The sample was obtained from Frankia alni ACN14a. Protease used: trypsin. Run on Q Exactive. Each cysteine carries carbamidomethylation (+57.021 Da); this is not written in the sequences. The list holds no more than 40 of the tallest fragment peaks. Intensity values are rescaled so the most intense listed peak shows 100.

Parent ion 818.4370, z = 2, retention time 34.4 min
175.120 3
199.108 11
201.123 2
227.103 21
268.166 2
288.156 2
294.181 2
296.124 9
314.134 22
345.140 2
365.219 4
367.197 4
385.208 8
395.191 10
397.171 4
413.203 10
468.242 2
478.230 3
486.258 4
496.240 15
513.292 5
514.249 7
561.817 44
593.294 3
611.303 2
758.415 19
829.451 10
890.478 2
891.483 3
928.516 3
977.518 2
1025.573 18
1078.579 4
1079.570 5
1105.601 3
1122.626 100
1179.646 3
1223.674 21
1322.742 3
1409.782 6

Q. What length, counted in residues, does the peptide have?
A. 17 amino acid residues.

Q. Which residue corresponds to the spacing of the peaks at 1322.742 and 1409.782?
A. Observed 87.040, residue mass 87.032, matched to serine (S).

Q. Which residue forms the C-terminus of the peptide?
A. Arginine (R).

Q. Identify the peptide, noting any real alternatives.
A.
* PESVTPPVAPAAAATTR (99%)

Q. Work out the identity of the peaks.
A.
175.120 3 y1
199.108 11 a2
201.123 2 int(VT)
227.103 21 b2
268.166 2 int(PVA)
288.156 2 int(SVT)
294.181 2 int(PPV)
296.124 9 b3-H2O
314.134 22 b3
345.140 2 ?
365.219 4 int(PPVA)
367.197 4 ?
385.208 8 a4
395.191 10 b4-H2O
397.171 4 ?
413.203 10 b4
468.242 2 ?
478.230 3 ?
486.258 4 a5
496.240 15 b5-H2O
513.292 5 y11^2
514.249 7 b5
561.817 44 y12^2
593.294 3 b6-H2O
611.303 2 b6
758.415 19 y8
829.451 10 y9
890.478 2 ?
891.483 3 ?
928.516 3 y10
977.518 2 ?
1025.573 18 y11
1078.579 4 ?
1079.570 5 ?
1105.601 3 y12-NH3
1122.626 100 y12
1179.646 3 ?
1223.674 21 y13
1322.742 3 y14
1409.782 6 y15

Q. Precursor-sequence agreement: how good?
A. Calculation gives m/z 818.4387, hence an error of -2.0 ppm.

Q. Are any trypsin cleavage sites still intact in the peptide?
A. Zero missed sites.